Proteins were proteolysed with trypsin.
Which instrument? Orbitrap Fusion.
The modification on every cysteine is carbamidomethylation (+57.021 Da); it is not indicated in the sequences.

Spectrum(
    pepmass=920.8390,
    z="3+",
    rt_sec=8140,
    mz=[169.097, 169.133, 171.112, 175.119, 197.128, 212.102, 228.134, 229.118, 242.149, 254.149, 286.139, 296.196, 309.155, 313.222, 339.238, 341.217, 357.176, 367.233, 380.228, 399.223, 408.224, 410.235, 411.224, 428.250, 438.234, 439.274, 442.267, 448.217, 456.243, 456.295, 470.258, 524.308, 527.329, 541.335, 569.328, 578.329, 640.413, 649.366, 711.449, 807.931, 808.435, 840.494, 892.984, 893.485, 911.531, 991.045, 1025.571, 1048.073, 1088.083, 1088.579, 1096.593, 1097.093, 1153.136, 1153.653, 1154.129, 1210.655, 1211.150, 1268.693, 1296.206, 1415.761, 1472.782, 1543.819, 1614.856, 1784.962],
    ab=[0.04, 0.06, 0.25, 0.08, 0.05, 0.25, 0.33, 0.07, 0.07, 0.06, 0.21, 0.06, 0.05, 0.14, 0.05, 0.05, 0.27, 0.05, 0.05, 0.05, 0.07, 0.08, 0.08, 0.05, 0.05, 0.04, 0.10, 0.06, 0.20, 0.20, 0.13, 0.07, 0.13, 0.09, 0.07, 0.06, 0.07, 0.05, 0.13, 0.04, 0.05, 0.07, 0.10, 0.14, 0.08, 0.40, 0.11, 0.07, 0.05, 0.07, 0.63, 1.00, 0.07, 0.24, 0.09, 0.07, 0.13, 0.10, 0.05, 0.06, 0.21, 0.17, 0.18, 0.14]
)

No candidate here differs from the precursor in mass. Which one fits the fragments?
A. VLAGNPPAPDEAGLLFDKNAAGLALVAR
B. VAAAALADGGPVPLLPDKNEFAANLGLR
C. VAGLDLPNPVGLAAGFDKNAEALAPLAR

Option: C; peptide: VAGLDLPNPVGLAAGFDKNAEALAPLAR. Number of matched b and y ions: 5 for A, 4 for B and 25 for C.

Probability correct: 0.99
Annotation:
175.119,y1
456.295,y4
527.329,y5
640.413,y6
711.449,y7
840.494,y8
911.531,y9
1025.571,y10
1268.693,y12
1415.761,y13
1472.782,y14
1543.819,y15
1614.856,y16
807.931,y16(2+)
1784.962,y18
892.984,y18(2+)
991.045,y20(2+)
1048.073,y21(2+)
1096.593,y22(2+)
1210.655,y24(2+)
171.112,b2
228.134,b3
341.217,b4
456.243,b5
569.328,b6
1088.083,y22-NH3(2+)
438.234,b5-H2O
313.222,a4
428.250,a5
541.335,a6
169.097,internal-AP
169.133,internal-PV-CO
197.128,internal-PV
212.102,internal-PN
229.118,internal-LD
242.149,internal-AGL
254.149,internal-PVG
286.139,internal-GLD
309.155,internal-PNP
357.176,internal-AGLD
367.233,internal-PVGL
399.223,internal-GLDL
408.224,internal-PNPV
448.217,internal-GFDK
578.329,internal-PNPVGL
808.435,y16(2+) 13C
893.485,y18(2+) 13C
1088.579,y22-NH3(2+) 13C
1097.093,y22(2+) 13C
1211.150,y24(2+) 13C